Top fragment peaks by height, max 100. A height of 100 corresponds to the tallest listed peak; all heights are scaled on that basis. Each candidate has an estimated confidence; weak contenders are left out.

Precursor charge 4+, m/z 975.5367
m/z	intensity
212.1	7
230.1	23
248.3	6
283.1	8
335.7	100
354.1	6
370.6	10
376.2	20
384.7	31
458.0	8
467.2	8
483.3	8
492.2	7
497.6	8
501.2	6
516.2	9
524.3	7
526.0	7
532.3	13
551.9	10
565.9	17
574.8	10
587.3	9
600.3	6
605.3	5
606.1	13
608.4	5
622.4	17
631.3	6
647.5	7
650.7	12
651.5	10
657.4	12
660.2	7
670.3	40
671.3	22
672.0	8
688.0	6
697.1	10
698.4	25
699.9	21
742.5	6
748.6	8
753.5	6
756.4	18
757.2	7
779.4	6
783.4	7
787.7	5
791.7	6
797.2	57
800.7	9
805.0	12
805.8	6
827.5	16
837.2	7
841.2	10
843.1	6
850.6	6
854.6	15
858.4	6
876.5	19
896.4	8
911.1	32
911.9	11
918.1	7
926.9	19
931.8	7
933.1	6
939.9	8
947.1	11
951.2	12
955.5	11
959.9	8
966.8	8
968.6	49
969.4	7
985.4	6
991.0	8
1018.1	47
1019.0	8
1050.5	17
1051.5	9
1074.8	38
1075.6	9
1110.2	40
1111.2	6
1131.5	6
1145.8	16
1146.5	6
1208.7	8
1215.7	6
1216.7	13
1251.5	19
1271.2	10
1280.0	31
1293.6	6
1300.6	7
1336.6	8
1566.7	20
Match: (tmt)-K(tmt)T(ph)PESFLGPNAALVDLDSLVSRPGPTPPGAK(tmt) (98%)
PTMs: a TMT 6/10/11-plex tag on the N-terminus, a TMT 6/10/11-plex tag on K1, phosphorylation on T2 and a TMT 6/10/11-plex tag on K31 | Error: -0.9 ppm | Explained intensity: 63% | Bonds covered: 21 of 30 | Organism: Homo sapiens | Measured neutral mass: 3898.118 Da
Marked peaks:
- 376.2: y1
- 698.4: y5
- 896.4: y7
- 1050.5: y9
- 1293.6: y11
- 647.5: y11++
- 697.1: y12++
- 753.5: y13++
- 797.2: y14++
- 854.6: y15++
- 911.1: y16++
- 968.6: y17++
- 1018.1: y18++
- 1074.8: y19++
- 1110.2: y20++
- 1251.5: y23++
- 1280.0: y24++
- 1336.6: y25++
- 1566.7: y29++
- 587.3: b1
- 497.6: b4++
- 748.6: b9++
- 841.2: b11++
- 876.5: b12++
- 933.1: b13++
- 670.3: b2-H3PO4
- 335.7: b2-H3PO4++
- 492.2: b5-H3PO4++
- 565.9: b6-H3PO4++
- 622.4: b7-H3PO4++
- 1300.6: b8-H3PO4
- 650.7: b8-H3PO4++
- 756.4: b10-H3PO4++
- 827.5: b12-H3PO4++
- 991.0: b15-H3PO4++
- 384.7: b2++ or b3-H3PO4++
- 699.9: b8++ or b9-H3PO4++
- 951.2: prec-H3PO4++++
- 671.3: b2-H3PO4 isotope
- 1051.5: y9 isotope

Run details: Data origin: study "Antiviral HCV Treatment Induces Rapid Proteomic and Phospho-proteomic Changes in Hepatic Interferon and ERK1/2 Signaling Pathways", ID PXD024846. The sample was taken from Homo sapiens. Sample conditions: material: liver biopsy; clinical group: chronic hepatitis C virus infection; treatment: before and after direct-acting antiviral therapy mixed in TMT plex. MS instrument: Orbitrap Fusion. Low-resolution MS/MS; allow 0.5 m/z on fragment masses.